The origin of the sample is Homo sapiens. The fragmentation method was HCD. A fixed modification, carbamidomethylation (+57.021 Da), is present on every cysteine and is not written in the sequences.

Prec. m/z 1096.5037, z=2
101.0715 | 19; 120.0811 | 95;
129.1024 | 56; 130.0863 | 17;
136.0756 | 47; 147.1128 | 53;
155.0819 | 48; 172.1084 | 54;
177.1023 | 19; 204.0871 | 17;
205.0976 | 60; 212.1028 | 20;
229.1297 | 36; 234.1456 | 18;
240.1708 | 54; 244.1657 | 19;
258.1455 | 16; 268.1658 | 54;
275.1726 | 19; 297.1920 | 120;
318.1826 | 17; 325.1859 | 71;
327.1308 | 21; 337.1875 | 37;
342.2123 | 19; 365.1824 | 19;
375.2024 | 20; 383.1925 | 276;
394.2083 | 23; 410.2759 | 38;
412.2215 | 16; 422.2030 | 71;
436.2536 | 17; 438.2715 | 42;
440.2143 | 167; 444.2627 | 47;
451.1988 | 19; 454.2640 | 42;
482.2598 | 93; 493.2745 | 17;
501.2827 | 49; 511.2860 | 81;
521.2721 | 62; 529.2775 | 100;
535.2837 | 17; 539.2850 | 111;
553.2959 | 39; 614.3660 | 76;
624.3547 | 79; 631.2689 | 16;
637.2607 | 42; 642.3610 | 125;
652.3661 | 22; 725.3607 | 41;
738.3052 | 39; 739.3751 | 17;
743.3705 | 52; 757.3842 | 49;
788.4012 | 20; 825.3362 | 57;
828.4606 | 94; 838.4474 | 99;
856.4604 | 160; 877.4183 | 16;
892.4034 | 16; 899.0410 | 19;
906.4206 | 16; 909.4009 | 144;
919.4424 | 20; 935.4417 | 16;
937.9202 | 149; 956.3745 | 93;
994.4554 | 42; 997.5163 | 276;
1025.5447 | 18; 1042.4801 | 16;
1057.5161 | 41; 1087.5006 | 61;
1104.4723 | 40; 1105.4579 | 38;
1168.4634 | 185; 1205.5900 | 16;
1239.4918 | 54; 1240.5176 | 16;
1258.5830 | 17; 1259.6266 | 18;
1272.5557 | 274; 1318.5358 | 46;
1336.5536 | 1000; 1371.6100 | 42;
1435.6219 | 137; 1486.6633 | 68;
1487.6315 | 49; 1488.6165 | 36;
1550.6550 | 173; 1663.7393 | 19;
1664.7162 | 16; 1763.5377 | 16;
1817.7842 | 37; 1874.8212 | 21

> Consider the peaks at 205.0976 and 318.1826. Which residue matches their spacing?
The observed gap, 113.0850, agrees with the residue mass of leucine or isoleucine (L/I), 113.0841.

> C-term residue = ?
Methionine (M).

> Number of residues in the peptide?
21 residues.

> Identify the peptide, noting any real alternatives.
1. GFIGPGIDVPAPDMSTGEREM(ox) [99%]

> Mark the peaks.
1336.5536	y12
383.1925	internal-PGID
1272.5557	y12-CH4SO
1168.4634	y10
1550.6550	y14
856.4604	b9
937.9202	y18²⁺
909.4009	y17²⁺
1435.6219	y13
642.3610	b7
529.2775	b6
838.4474	b9-H2O
120.0811	Imm-F
828.4606	a9
956.3745	y8
482.2598	internal-PGIDV
624.3547	b7-H2O
614.3660	a7
325.1859	internal-IGPG
1087.5006	precursor-H2O²⁺
205.0976	b2
825.3362	y7
268.1658	internal-IGP
1239.4918	y11
757.3842	b8
501.2827	a6
155.0819	internal-GP
1318.5358	y12-H2O
994.4554	y19²⁺
637.2607	y5
738.3052	y6
1817.7842	y17
1874.8212	y18
375.2024	b4
212.1028	internal-GPG
177.1023	a2
451.1988	y3
1663.7393	y15
318.1826	b3
739.3751	b8-H2O

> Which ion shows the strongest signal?
The annotation at m/z 1336.5536 is y12, which stands for the last 12 residues (PAPDMSTGEREM), charge 1+.

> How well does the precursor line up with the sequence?
The m/z calculates to 1096.5036, so the error is +0.1 ppm.

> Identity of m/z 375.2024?
Assignment for m/z 375.2024: b4, i.e. the first 4 residues (GFIG), charge 1+.

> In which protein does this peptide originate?
Glutamate dehydrogenase 1, mitochondrial (GLUD1, P00367), residues 213 to 233.